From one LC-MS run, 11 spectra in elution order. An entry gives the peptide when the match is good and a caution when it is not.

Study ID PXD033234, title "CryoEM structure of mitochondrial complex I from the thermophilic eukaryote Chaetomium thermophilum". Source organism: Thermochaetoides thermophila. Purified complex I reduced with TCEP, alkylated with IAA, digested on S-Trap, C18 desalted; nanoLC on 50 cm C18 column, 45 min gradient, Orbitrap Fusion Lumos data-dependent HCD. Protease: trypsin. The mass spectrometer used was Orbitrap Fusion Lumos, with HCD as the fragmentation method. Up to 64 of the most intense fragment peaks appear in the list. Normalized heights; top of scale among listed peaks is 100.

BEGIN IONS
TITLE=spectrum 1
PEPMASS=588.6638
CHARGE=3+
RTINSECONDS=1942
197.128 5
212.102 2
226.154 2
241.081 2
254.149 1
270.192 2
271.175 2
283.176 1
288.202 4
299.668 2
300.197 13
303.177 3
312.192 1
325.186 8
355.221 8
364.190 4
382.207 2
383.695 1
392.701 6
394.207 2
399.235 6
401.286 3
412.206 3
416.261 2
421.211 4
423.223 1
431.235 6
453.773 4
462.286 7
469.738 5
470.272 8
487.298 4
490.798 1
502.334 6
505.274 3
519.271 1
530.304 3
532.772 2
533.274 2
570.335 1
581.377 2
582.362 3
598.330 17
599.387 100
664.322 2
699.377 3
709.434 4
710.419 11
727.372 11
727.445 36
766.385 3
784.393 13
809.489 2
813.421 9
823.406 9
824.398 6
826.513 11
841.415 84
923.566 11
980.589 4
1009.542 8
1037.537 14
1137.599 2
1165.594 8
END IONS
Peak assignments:
| m/z | ion |
|---|---|
| 288.20 | y2 +IR |
| 401.29 | y3 +L |
| 502.33 | y4 +T |
| 599.39 | y5 +P |
| 300.20 | y5^2 |
| 727.45 | y6 +Q |
| 826.51 | y7 +V |
| 923.57 | y8 +P |
| 462.29 | y8^2 |
| 980.59 | y9 +G |
| 490.80 | y9^2 |
| 270.19 | b2 +RL |
| 399.24 | b3 +E |
| 470.27 | b4 +A |
| 598.33 | b5 +Q |
| 299.67 | b5^2 |
| 727.37 | b6 +E |
| 364.19 | b6^2 |
| 784.39 | b7 +G |
| 392.70 | b7^2 |
| 841.42 | b8 +G |
| 421.21 | b8^2 |
| 469.74 | b9^2 +P |
| 1037.54 | b10 +V |
| 519.27 | b10^2 |
| 1165.59 | b11 +Q |
| 271.18 | y2-NH3 |
| 581.38 | y5-H2O |
| 582.36 | y5-NH3 |
| 709.43 | y6-H2O |
| 710.42 | y6-NH3 |
| 355.22 | y6-H2O^2 |
| 809.49 | y7-NH3 |
| 453.77 | y8-NH3^2 |
| 382.21 | b3-NH3 |
| 766.39 | b7-H2O |
| 383.70 | b7-H2O^2 |
| 823.41 | b8-H2O |
| 412.21 | b8-H2O^2 |
| 570.34 | a5 |
| 699.38 | a6 |
| 813.42 | a8 |
| 1009.54 | a10 |
| 1137.60 | a11 |
| 197.13 | int PV |
| 212.10 | int GGP |
| 254.15 | int GPV |
| 312.19 | int PTL |
| 325.19 | int PVQ |
Ranking:
1. RLEAQEGGPVQPTLIR - 99%

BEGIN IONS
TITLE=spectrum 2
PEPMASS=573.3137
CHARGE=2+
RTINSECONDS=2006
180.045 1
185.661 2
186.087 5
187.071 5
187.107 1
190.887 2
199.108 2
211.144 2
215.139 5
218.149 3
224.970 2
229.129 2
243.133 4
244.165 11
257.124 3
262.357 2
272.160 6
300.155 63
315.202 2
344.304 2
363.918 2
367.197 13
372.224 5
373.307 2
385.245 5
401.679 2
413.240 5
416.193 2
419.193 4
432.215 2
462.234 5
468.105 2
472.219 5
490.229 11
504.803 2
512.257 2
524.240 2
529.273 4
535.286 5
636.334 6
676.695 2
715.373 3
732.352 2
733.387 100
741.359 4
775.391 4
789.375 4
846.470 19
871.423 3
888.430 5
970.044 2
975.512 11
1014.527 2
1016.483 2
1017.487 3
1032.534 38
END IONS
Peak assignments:
| m/z | ion |
|---|---|
| 244.17 | y2 +PK |
| 315.20 | y3 +A |
| 372.22 | y4 +G |
| 535.29 | y5 +Y |
| 636.33 | y6 +T |
| 733.39 | y7 +P |
| 367.20 | y7^2 |
| 846.47 | y8 +L |
| 975.51 | y9 +E |
| 1032.53 | y10 +G |
| 300.16 | b3 +IGE |
| 413.24 | b4 +L |
| 715.37 | y7-H2O |
| 1014.53 | y10-H2O |
| 272.16 | a3 |
| 385.25 | a4 |
| 187.07 | int GE |
| 199.11 | int PT |
| 211.14 | int LP |
| 215.14 | int EL-CO |
| 243.13 | int EL |
| 419.19 | int PTYG |
| 490.23 | int PTYGA |
Ranking:
1. IGELPTYGAPK - 99%
Probable co-eluting peptide: GAGAFTQYMAK/2 at m/z 572.78, with b3 186.09, y2 218.15, b4 257.12, y6 741.36, y7 888.43, y9 1016.48

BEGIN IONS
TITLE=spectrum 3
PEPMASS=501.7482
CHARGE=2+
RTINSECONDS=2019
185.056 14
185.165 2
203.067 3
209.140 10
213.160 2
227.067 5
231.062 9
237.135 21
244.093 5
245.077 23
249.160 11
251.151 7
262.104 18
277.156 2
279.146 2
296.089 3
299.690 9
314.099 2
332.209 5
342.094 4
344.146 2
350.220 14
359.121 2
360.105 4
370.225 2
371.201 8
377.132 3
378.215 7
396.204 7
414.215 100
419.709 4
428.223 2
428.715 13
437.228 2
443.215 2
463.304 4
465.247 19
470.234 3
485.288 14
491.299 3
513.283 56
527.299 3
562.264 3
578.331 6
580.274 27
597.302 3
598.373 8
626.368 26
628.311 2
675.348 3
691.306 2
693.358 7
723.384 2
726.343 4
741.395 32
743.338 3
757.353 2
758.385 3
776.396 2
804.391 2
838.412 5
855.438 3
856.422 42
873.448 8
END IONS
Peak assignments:
| m/z | ion |
|---|---|
| 262.10 | y2 +DQ |
| 377.13 | y3 +D |
| 726.34 | y6 +HVL |
| 277.16 | b2 +YL |
| 414.22 | b3 +H |
| 513.28 | b4 +V |
| 626.37 | b5 +L |
| 741.40 | b6 +D |
| 371.20 | b6^2 |
| 856.42 | b7 +D |
| 428.72 | b7^2 |
| 244.09 | y2-H2O |
| 245.08 | y2-NH3 |
| 359.12 | y3-H2O |
| 360.11 | y3-NH3 |
| 396.20 | b3-H2O |
| 723.38 | b6-H2O |
| 838.41 | b7-H2O |
| 419.71 | b7-H2O^2 |
| 249.16 | a2 |
| 485.29 | a4 |
| 598.37 | a5 |
| 185.17 | int VL-CO |
| 203.07 | int DD-CO |
| 209.14 | int HV-CO |
| 213.16 | int VL |
| 231.06 | int DD |
| 237.14 | int HV |
| 251.15 | int LH |
| 344.15 | int LDD |
| 350.22 | int LHV |
| 443.22 | int VLDD |
| 463.30 | int LHVL |
| 465.25 | int HVLD |
Ranking:
1. YLHVLDDQ - 99%

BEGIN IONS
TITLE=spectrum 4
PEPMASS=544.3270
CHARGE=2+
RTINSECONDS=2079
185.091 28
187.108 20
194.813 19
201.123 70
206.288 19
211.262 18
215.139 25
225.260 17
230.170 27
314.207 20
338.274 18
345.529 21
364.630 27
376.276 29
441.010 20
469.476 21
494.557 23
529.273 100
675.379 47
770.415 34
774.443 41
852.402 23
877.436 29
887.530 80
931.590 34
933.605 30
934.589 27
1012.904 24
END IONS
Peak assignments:
| m/z | ion |
|---|---|
| 675.38 | y6 |
| 774.44 | y7 +V |
| 887.53 | y8 +L |
| 201.12 | b2 +TV |
| 314.21 | b3 +L |
Ranking:
1. TVLVINSVSR - 90%

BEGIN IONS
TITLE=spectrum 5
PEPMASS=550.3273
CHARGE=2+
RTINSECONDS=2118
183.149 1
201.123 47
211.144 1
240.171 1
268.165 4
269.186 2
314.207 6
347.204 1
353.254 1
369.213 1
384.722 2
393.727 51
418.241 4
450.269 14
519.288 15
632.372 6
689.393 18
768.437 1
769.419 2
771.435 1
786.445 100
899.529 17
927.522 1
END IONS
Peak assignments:
| m/z | ion |
|---|---|
| 347.20 | y3 +TAR |
| 418.24 | y4 +A |
| 519.29 | y5 +T |
| 632.37 | y6 +I |
| 689.39 | y7 +G |
| 786.45 | y8 +P |
| 393.73 | y8^2 |
| 899.53 | y9 +L |
| 450.27 | y9^2 |
| 201.12 | b2 +TV |
| 314.21 | b3 +L |
| 768.44 | y8-H2O |
| 769.42 | y8-NH3 |
| 384.72 | y8-H2O^2 |
| 183.15 | int LP-CO |
| 211.14 | int LP |
| 268.17 | int LPG |
| 369.21 | int PGIT |
Ranking:
1. TVLPGITATAR - 99%

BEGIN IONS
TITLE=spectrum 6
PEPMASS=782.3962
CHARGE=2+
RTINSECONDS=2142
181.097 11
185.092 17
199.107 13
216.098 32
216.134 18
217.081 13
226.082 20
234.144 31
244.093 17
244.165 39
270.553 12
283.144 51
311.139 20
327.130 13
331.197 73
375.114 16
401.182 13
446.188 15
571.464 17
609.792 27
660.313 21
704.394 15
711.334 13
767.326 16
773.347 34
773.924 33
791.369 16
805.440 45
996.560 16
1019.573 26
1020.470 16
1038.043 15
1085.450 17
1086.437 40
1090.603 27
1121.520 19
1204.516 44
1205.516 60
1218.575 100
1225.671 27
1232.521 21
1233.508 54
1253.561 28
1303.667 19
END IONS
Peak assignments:
| m/z | ion |
|---|---|
| 234.14 | y2 +SK |
| 704.39 | y8 |
| 805.44 | y9 +T |
| 1019.57 | y11 +TI |
| 1090.60 | y12 +A |
| 375.11 | b4 |
| 216.13 | y2-H2O |
Ranking:
1. GSDDVATITAAATVGSK - 90%

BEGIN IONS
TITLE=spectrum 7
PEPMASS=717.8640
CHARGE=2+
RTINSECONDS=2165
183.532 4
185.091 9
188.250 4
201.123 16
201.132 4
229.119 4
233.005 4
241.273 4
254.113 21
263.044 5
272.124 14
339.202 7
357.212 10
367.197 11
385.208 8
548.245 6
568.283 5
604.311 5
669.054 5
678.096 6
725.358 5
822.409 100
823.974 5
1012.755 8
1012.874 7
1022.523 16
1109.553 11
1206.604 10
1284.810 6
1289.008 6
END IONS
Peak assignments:
| m/z | ion |
|---|---|
| 725.36 | y7 |
| 822.41 | y8 +P |
| 1022.52 | y10 +SL |
| 1109.55 | y11 +S |
| 1206.60 | y12 +P |
| 229.12 | b2 +DI |
| 201.12 | a2 |
| 185.09 | int PS |
| 254.11 | int PSS-H2O |
| 272.12 | int PSS |
| 385.21 | int IPSS |
Ranking:
1. DIPSSLPGTAGTYR - 90%

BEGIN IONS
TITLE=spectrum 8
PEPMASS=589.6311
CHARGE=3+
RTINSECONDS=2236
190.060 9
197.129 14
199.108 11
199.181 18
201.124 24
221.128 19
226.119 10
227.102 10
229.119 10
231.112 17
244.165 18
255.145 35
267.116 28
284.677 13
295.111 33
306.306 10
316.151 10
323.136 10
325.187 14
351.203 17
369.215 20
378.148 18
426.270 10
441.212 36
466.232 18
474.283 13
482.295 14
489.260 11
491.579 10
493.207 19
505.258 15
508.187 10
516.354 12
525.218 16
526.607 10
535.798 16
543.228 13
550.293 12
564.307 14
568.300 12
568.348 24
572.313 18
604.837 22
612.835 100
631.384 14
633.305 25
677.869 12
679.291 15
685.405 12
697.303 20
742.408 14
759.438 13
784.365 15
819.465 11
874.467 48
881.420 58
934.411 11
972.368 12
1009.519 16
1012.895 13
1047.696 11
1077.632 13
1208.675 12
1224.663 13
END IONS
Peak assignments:
| m/z | ion |
|---|---|
| 516.35 | y5 |
| 631.38 | y6 +D |
| 759.44 | y7 +Q |
| 874.47 | y8 +D |
| 535.80 | y10^2 +PV |
| 564.31 | y11^2 +G |
| 1224.66 | y12 +P |
| 612.84 | y12^2 |
| 295.11 | b2 +M(ox)F |
| 543.23 | b4 +TF |
| 697.30 | b6 +PG |
| 201.12 | y2-NH3 |
| 742.41 | y7-NH3 |
| 231.11 | b2-CH4SO |
| 378.15 | b3-H2O |
| 525.22 | b4-H2O |
| 633.31 | b6-CH4SO |
| 679.29 | b6-H2O |
| 267.12 | a2 |
| 568.30 | parent-CH4SO^3 |
| 351.20 | int PGPV |
| 466.23 | int PGPVD |
Ranking:
1. M(ox)FTFPGPVDQDAVKAK - 99%

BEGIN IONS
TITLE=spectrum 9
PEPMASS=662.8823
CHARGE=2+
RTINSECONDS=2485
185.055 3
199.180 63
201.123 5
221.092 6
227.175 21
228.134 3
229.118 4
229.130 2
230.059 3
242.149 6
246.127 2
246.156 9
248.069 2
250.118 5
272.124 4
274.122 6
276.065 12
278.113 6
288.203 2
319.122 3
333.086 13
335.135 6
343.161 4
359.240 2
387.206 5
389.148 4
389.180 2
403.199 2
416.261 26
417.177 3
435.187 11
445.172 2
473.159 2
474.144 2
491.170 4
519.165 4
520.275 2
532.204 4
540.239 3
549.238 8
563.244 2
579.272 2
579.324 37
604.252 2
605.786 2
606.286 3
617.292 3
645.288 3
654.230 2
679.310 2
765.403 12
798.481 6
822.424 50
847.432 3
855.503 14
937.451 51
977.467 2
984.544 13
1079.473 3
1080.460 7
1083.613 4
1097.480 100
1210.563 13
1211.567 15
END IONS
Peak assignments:
| m/z | ion |
|---|---|
| 246.16 | y2 +AR |
| 798.48 | y8 |
| 855.50 | y9 +G |
| 984.54 | y10 +E |
| 1083.61 | y11 +V |
| 242.15 | b3 +AGI |
| 229.13 | y2-NH3 |
Ranking:
1. AGIVEGPLAAVTAR - 90%
Probable co-eluting peptide: ILC(cam)DGWYGLAR/2 at m/z 662.33, with b2 227.18, y3 359.24, b3 387.21, y4 416.26, y5 579.32, y6 765.40, y7 822.42, y8 937.45, y9 1097.48, y10 1210.56

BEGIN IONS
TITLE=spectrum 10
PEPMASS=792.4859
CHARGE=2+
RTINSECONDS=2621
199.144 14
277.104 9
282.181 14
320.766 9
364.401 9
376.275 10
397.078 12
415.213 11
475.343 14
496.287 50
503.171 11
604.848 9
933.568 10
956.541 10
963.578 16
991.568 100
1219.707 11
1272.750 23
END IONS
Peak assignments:
| m/z | ion |
|---|---|
| 991.57 | y9 |
| 496.29 | y9^2 |
| 1272.75 | y12 +PAL |
| 199.14 | b2 +VV |
| 282.18 | int LPA |
Ranking:
1. VVLPALPPQVQPAVR - 60%

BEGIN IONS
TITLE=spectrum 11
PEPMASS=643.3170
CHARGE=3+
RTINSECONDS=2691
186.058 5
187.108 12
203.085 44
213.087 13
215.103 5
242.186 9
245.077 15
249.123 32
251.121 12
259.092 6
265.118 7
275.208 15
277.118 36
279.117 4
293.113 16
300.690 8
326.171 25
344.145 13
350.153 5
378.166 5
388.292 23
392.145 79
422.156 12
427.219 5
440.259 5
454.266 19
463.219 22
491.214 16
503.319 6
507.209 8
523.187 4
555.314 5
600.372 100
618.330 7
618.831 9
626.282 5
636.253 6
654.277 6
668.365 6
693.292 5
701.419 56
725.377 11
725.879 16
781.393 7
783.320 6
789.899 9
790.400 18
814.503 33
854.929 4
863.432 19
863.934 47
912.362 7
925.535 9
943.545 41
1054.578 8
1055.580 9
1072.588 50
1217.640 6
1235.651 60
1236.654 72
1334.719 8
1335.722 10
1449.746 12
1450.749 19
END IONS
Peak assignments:
| m/z | ion |
|---|---|
| 275.21 | y2 +KK |
| 388.29 | y3 +L |
| 503.32 | y4 +D |
| 600.37 | y5 +P |
| 300.69 | y5^2 |
| 701.42 | y6 +T |
| 814.50 | y7 +L |
| 943.55 | y8 +E |
| 1072.59 | y9 +E |
| 1235.65 | y10 +Y |
| 618.33 | y10^2 |
| 1334.72 | y11 +V |
| 1449.75 | y12 +D |
| 725.38 | y12^2 |
| 789.90 | y13^2 +E |
| 863.43 | y14^2 +F |
| 203.09 | b2 +AM |
| 350.15 | b3 +F |
| 693.29 | b6 +EDV |
| 925.54 | y8-H2O |
| 1054.58 | y9-H2O |
| 1217.64 | y10-H2O |
| 187.11 | int DV-CO |
| 213.09 | int PD |
| 215.10 | int DV |
| 242.19 | int LK |
| 245.08 | int ED |
| 249.12 | int FE-CO |
| 251.12 | int MF-CO |
| 259.09 | int EE |
| 265.12 | int YE-CO |
| 277.12 | int FE |
| 279.12 | int MF |
| 293.11 | int YE |
| 326.17 | int PDL |
| 344.15 | int EDV |
| 378.17 | int DVY |
| 392.15 | int FED |
| 422.16 | int YEE |
| 427.22 | int LTPD |
| 454.27 | int PDLK |
| 491.21 | int FEDV |
| 507.21 | int EDVY |
| 523.19 | int MFED |
| 618.83 | y10^2 iso1 |
| 725.88 | y12^2 iso1 |
| 1055.58 | y9-H2O iso1 |
| 1236.65 | y10 iso1 |
| 1335.72 | y11 iso1 |
| 1450.75 | y12 iso1 |
Ranking:
1. AMFEDVYEELTPDLKK - 99%